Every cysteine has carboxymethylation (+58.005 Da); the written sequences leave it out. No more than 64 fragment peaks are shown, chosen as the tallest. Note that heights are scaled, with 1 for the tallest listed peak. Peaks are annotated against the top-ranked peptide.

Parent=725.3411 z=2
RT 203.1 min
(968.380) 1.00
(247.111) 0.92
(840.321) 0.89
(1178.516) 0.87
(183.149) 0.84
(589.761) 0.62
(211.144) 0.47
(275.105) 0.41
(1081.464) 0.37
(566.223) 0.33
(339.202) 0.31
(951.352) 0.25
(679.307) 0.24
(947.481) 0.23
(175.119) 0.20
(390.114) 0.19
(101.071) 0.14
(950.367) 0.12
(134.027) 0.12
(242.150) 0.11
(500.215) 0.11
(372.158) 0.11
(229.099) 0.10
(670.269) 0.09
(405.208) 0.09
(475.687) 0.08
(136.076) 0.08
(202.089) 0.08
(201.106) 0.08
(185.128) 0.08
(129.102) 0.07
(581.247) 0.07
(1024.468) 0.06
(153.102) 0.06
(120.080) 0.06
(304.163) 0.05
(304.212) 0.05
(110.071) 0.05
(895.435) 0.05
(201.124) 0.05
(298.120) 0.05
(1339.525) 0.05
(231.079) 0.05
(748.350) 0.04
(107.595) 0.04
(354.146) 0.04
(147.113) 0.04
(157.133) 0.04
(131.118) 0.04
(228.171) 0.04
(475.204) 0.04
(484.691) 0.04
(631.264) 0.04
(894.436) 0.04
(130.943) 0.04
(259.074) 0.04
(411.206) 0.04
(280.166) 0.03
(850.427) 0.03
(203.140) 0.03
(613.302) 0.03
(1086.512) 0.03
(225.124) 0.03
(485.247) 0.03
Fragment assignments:
175.119	y1 +R
679.307	y6
840.321	y7 +C
968.380	y8 +Q
484.691	y8(2+)
1081.464	y9 +L
1178.516	y10 +P
589.761	y10(2+)
950.367	y8-18
951.352	y8-17
475.687	y8-18(2+)
581.247	y10-17(2+)
101.071	imm Q
Assignment: ASLPLQCAM[Oxidation]AQSR
Confidence: 0.85
Modified residues: oxidation on M9
Formula: C58H100N18O21S2
Error: -5.2 ppm
Explained intensity: 44%
Precursor neutral mass: 1448.668 Da
Order not fixed by the main ion series: A1-L3, A8-S12

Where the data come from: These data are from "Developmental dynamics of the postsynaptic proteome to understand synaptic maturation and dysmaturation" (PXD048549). Species in the dataset: Callithrix jacchus and Mus musculus. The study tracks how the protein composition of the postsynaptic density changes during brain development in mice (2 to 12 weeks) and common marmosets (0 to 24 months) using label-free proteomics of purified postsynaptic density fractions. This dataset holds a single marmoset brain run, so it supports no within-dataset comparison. Sample details: health: normal; time: adult; extract: postsynaptic density fraction. Digestion enzyme: trypsin. Acquired on Q Exactive HF-X with HCD.